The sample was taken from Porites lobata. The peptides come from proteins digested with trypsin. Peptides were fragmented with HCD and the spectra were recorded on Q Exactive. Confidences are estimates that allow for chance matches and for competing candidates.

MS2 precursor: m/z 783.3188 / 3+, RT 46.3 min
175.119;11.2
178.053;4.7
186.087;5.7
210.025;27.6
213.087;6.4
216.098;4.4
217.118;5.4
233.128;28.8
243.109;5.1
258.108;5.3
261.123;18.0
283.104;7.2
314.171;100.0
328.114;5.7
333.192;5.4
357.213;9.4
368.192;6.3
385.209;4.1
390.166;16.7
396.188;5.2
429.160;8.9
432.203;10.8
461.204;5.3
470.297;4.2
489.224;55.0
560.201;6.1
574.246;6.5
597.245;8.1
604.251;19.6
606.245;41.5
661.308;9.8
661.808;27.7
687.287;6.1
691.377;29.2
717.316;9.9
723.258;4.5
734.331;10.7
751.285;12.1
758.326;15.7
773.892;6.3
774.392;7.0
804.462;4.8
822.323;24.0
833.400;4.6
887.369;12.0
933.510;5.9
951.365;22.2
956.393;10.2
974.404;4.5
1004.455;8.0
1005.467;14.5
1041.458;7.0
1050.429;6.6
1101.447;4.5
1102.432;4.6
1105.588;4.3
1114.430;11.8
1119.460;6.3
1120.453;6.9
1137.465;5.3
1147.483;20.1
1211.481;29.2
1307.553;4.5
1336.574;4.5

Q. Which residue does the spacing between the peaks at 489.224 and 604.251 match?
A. The residue mass of aspartate (D) is 115.027, which matches the gap of 115.027.

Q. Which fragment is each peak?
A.
- 175.119: y1
- 432.203: y3
- 489.224: y4
- 604.251: y5
- 751.285: y6
- 822.323: y7
- 951.365: y8
- 1114.430: y9
- 1211.481: y10
- 606.245: y10++
- 186.087: b2
- 243.109: b3
- 758.326: b8
- 887.369: b9
- 974.404: b10
- 1137.465: b11
- 687.287: y6-CH4SO
- 1050.429: y9-CH4SO
- 1147.483: y10-CH4SO
- 574.246: y10-CH4SO++
- 283.104: b4-NH3
- 396.188: b5-NH3
- 956.393: b10-H2O
- 1119.460: b11-H2O
- 233.128: internal YP-CO
- 261.123: internal YP
- 390.166: internal PYE
- 461.204: internal PYEA

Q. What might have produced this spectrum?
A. ANGGIDTEESYPYEAM[Oxidation]DGPC[Carbamidomethyl]R
Confidence: 99%